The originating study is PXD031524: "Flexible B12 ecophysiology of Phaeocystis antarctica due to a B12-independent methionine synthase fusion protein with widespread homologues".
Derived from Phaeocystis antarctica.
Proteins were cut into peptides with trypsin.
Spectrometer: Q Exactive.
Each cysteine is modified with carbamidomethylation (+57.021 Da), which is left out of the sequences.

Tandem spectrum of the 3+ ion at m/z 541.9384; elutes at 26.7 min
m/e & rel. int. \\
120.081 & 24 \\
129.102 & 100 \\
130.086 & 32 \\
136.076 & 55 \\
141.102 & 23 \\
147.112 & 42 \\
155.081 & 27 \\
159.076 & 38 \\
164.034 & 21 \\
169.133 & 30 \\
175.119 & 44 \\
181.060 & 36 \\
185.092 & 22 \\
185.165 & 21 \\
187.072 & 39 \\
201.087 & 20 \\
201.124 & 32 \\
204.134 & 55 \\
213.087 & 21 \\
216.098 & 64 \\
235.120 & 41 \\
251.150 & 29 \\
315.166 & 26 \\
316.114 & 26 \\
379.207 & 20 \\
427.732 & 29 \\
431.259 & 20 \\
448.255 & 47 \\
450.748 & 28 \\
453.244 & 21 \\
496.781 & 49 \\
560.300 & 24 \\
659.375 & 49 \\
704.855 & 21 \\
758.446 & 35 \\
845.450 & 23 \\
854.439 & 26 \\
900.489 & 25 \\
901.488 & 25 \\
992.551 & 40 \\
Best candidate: SQDAETPHVVEVQGK [confident]
PTMs: none
Bonds covered: 9 of 14
Species: Phaeocystis antarctica
Fragment matches: {"y1-H2O": 129.102, "y1-NH3": 130.086, "y1": 147.112, "y2": 204.134, "b2": 216.098, "y3-NH3": 315.166, "internal DAE": 316.114, "y4": 431.259, "y8 2+": 448.255, "y9 2+": 496.781, "y5": 560.300, "y6": 659.375, "y13 2+": 704.855, "y7": 758.446, "y9": 992.551}